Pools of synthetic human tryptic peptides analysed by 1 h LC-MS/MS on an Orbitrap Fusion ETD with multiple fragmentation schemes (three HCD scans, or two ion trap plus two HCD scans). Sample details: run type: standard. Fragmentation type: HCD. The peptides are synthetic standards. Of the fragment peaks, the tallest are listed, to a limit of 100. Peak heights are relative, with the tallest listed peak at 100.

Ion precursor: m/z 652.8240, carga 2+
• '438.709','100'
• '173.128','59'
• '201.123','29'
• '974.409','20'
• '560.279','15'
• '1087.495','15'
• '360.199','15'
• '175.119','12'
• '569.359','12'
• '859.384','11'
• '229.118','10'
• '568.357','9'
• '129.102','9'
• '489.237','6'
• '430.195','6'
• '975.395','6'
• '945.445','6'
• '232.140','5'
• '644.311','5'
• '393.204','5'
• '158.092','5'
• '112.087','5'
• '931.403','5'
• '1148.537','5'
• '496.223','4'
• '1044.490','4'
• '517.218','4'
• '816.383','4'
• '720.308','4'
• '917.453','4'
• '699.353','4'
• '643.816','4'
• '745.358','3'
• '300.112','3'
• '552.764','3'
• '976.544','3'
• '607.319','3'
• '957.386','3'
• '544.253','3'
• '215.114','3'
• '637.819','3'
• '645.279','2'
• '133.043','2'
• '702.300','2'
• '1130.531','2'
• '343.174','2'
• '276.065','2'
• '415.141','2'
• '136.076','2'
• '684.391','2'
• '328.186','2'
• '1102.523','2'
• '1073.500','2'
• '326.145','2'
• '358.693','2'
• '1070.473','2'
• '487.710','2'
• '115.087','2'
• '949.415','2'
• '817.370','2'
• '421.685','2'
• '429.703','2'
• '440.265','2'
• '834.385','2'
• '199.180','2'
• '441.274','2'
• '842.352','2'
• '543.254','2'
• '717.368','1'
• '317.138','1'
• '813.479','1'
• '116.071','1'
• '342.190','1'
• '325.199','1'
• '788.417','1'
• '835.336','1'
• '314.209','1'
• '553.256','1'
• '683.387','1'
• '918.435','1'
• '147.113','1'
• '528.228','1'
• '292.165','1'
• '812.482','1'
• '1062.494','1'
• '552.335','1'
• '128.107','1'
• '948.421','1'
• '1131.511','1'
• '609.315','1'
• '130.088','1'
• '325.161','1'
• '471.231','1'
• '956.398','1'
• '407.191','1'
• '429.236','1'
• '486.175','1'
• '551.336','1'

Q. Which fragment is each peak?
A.
175.119  y1 +R
232.140  y2 +G
360.199  y3 +Q
489.237  y4 +E
560.279  y5 +A
358.693  y6++ +R
438.709  y7++ +C[Carbamidomethyl]
496.223  y8++ +D
552.764  y9++ +I
201.123  b2 +SI
314.209  b3 +I
429.236  b4 +D
945.445  b8
1073.500  b9 +Q
1130.531  b10 +G
158.092  y1-NH3
215.114  y2-NH3
342.190  y3-H2O
343.174  y3-NH3
471.231  y4-H2O
543.254  y5-NH3
699.353  y6-NH3
859.384  y7-NH3
429.703  y7-H2O++
430.195  y7-NH3++
974.409  y8-NH3
487.710  y8-NH3++
1087.495  y9-NH3
544.253  y9-NH3++
173.128  a2
917.453  a8
643.816  precursor-H2O++
644.311  precursor-NH3++
229.118  internal-ID
276.065  internal-DC[Carbamidomethyl]
317.138  internal-C[Carbamidomethyl]R
517.218  internal-C[Carbamidomethyl]RAE
112.087  imm. R-NH3
133.043  imm. C(cam)

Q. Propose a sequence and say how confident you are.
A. SIIDC[Carbamidomethyl]RAEQGR
Match probability: 99%

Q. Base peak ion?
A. The signal at m/z 438.709 corresponds to y7++, namely the last 7 residues (CRAEQGR), charge 2+.

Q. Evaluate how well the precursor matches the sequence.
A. The m/z calculates to 652.8224, so the error is +2.4 ppm.

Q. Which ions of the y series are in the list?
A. y1, y2, y3, y4, y5, y6, y7, y8 and y9.

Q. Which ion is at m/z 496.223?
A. The signal at m/z 496.223 is annotated y8++: the last 8 residues (DCRAEQGR), charge 2+.